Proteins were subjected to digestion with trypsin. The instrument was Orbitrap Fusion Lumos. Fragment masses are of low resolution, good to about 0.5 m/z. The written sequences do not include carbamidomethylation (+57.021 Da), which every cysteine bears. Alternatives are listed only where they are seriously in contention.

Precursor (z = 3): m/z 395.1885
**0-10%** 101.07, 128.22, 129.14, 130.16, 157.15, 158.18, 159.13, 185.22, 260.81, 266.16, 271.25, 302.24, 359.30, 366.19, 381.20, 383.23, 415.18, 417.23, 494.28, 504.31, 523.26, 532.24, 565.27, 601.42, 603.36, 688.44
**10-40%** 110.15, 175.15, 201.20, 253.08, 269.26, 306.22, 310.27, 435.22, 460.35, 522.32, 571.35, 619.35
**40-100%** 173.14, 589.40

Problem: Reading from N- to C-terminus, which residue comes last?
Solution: It is arginine (R).

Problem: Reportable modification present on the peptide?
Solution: Nope.

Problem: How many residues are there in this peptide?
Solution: 10 residues.

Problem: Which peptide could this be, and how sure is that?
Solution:
1. LDHQAPSEMR, near certain, 99%

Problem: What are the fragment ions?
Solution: {"110.15": "imm. H", "157.15": "y1-H2O", "158.18": "y1-NH3", "175.15": "y1", "201.20": "a2", "306.22": "y2", "310.27": "y5^2+", "366.19": "b3", "417.23": "y3-H2O", "435.22": "y3", "494.28": "b4", "504.31": "y4-H2O", "522.32": "y4", "523.26": "y4 isotope", "565.27": "b5", "619.35": "y5"}

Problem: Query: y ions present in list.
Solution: y1, y2, y3, y4 and y5.

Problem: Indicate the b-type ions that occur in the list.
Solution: b3, b4 and b5.

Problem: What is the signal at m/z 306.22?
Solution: Peak at m/z 306.22, assigned y2: the last 2 residues (MR), charge 1+.

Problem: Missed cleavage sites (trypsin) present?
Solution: Zero.